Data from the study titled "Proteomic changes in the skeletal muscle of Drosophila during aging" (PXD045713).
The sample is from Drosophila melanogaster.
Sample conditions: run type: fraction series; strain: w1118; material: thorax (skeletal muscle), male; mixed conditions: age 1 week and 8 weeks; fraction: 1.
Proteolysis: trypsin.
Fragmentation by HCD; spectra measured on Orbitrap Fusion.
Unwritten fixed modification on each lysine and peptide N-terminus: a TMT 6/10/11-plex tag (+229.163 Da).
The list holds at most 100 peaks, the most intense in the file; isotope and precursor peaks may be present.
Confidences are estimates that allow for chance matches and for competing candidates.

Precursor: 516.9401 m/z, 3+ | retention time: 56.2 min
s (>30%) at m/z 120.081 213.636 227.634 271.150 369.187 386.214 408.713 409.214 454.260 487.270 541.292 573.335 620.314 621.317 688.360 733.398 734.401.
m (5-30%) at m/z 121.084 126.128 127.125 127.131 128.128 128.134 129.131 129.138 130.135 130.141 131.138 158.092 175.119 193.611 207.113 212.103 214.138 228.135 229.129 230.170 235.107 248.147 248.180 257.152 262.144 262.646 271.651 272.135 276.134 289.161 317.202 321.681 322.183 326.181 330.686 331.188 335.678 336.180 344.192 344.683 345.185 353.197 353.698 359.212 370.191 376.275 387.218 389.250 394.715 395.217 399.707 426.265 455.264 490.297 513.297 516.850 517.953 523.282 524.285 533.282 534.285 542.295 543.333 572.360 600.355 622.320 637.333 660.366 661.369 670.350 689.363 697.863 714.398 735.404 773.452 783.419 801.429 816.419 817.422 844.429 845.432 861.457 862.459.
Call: SHSFQISFPGGR (confident, 99%)
Calculated mass: 1547.8048 Da
Precursor error: -4.1 ppm
Matched intensity: 74%
Bonds covered: 10 of 11
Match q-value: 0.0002
From protein: LP09908p (Dmel\CG11095, Q9VY79)
Location: 112-123
Protein's organism: Drosophila melanogaster
Explained peaks: immonium F = 120.081; immonium F iso1 = 121.084; tag reporter = 126.128; tag reporter = 127.125; tag reporter = 127.131; tag reporter = 128.128; tag reporter = 128.134; tag reporter = 129.131; tag reporter = 129.138; tag reporter = 130.135; tag reporter = 130.141; tag reporter = 131.138; y(1)-NH3 = 158.092; y(1) = 175.119; y(4)++ = 193.611; internal-SF-CO = 207.113; internal-PGG = 212.103; b(2)++ = 227.634; b(2)++ iso1 = 228.135; tag ion = 230.170; internal-SF = 235.107; b(3)-H2O++ = 262.144; b(3)-H2O++ iso1 = 262.646; b(3)++ = 271.150; b(3)++ iso1 = 271.651; y(3)-NH3 = 272.135; internal-FQ = 276.134; y(3) = 289.161; b(1) = 317.202; b(4)-H2O++ = 335.678; b(4)-H2O++ iso1 = 336.180; b(4)++ = 344.683; b(4)++ iso1 = 345.185; y(4)-NH3 = 369.187; y(4)-NH3 iso1 = 370.191; y(4) = 386.214; y(4) iso1 = 387.218; b(5)-H2O++ = 399.707; b(5)++ = 408.713; b(5)++ iso1 = 409.214; a(2) = 426.265; b(2) = 454.260; b(2) iso1 = 455.264; a(3) = 513.297; b(3)-H2O = 523.282; b(3)-H2O iso1 = 524.285; y(5) = 533.282; y(5) iso1 = 534.285; b(3) = 541.292; b(3) iso1 = 542.295; y(6) = 620.314; y(6) iso1 = 621.317; y(6) iso2 = 622.320; a(4) = 660.366; a(4) iso1 = 661.369; b(4)-H2O = 670.350; b(4) = 688.360; b(4) iso1 = 689.363; y(7) = 733.398; y(7) iso1 = 734.401; y(7) iso2 = 735.404; b(5) = 816.419; b(5) iso1 = 817.422; y(8)-NH3 = 844.429; y(8)-NH3 iso1 = 845.432; y(8) = 861.457; y(8) iso1 = 862.459
Likely interfering peptide: EQLNSLM(+15.99)TTLR/3 at m/z 517.62, with y(3) = 389.250; b(2) = 487.270; y(4) = 490.297; b(3) = 600.355; y(5) = 637.333; b(4) = 714.398; b(5) = 801.429